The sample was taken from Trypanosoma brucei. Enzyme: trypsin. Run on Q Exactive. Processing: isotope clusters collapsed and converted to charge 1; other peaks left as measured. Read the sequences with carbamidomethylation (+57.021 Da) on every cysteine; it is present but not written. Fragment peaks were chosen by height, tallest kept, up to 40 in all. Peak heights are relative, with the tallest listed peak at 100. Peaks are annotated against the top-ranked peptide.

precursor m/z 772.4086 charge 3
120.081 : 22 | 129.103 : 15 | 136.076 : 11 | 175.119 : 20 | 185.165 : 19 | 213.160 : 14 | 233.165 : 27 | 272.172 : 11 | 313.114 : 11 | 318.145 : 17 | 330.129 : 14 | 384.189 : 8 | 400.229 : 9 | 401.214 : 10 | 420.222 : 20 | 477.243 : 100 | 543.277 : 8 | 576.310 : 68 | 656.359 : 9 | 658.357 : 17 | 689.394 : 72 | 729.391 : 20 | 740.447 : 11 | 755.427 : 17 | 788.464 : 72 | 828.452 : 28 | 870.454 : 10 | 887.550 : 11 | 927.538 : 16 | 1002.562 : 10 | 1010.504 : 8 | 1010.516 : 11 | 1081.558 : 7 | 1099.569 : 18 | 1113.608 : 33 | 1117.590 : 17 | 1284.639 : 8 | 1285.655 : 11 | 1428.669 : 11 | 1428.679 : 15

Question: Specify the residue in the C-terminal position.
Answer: Arginine [R].

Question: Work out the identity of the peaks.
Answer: y1+ = 175.119; y4+ = 420.222; y5+ = 477.243; y6+ = 576.310; y7+ = 689.394; y8+ = 788.464; y10+ = 1002.562; y11+ = 1117.590; b2+ = 213.160; b6+ = 656.359; b7+ = 755.427; b8+ = 870.454; b11+ = 1099.569; b14+ = 1428.679; b10-H2O+ = 1010.516; b11-H2O+ = 1081.558; a2+ = 185.165; VDD internal = 330.129

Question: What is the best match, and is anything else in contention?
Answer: VLKDAEVDASAVDDVVLVGGSTR (secure)

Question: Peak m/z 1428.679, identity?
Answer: m/z 1428.679 represents b14+, namely the first 14 residues (VLKDAEVDASAVDD), charge 1+.

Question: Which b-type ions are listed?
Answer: b2, b6, b7, b8, b11 and b14.

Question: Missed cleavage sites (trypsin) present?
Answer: Yes; the enzyme missed 1, after K3.

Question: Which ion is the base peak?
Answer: Ion y5+ is the peak at m/z 477.243: the last 5 residues (GGSTR), charge 1+.